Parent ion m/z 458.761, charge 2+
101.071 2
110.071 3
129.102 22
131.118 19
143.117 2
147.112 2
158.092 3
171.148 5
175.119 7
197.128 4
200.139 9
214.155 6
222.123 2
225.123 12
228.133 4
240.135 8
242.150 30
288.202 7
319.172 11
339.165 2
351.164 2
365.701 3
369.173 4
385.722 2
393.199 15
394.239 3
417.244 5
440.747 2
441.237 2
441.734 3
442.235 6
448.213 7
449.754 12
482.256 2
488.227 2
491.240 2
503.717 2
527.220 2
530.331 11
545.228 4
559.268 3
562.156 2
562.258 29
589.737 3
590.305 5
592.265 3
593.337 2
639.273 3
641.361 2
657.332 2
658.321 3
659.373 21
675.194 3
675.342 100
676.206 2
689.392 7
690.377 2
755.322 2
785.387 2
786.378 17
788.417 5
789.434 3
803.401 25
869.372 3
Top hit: KEEIELR
Match confidence: 0.50
Lower-ranked matches: EKELELR (prob. 0.50)
The fragments do not clearly separate these candidates.
Observed mass: 915.507 Da
Peak identities for the first candidate: 659.373 = y5, 449.754 = parent-H2O²⁺, 530.331 = y4, 240.135 = b2-H2O, 288.202 = y2, 175.119 = y1, 417.244 = y3, 788.417 = y6, 369.173 = b3-H2O, 158.092 = y1-NH3, 641.361 = y5-H2O, 482.256 = b4-H2O
Probably co-isolated: IQLNEGSR, charge 2, m/z 458.75; its peaks: 242.150 = b2, 319.172 = y3, 448.213 = y4, 562.258 = y5, 675.342 = y6, 803.401 = y7

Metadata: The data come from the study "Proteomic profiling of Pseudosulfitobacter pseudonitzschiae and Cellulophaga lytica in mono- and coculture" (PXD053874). The study covers Cellulophaga lytica and Pseudosulfitobacter pseudonitzschiae. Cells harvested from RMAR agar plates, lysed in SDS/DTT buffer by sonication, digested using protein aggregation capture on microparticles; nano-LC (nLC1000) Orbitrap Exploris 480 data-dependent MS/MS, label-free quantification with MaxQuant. Conditions of this sample: material: cells from agar colonies; medium: RMAR agar (1.2% agar). Proteins were cut into peptides with trypsin. Fragmentation by HCD; spectra measured on Orbitrap Exploris 480.